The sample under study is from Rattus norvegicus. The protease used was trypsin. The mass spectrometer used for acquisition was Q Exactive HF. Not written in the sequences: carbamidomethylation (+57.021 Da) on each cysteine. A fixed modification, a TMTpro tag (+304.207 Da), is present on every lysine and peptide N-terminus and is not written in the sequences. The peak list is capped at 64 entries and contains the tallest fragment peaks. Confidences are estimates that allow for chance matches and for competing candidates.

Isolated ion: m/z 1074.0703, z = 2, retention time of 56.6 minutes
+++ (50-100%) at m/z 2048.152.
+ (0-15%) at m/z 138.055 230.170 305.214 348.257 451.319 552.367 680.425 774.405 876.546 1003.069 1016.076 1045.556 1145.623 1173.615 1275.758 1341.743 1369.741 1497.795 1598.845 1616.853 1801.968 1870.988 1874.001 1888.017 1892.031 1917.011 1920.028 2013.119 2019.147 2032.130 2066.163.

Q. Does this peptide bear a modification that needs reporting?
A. Yes - phosphorylation on S1.

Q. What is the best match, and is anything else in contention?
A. S[Phospho]REDLSAQPVQTK
Posterior probability: 98%

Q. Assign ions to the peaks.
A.
451.319 → y1
552.367 → y2
680.425 → y3
876.546 → y5
1275.758 → y9
774.405 → b4-H3PO4
1045.556 → b7-H3PO4
1173.615 → b8-H3PO4
1369.741 → b10-H3PO4
1497.795 → b11-H3PO4
1598.845 → b12-H3PO4
305.214 → cleaved tag

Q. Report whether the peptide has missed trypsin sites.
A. Missed cleavages: 1; C-terminal to R2.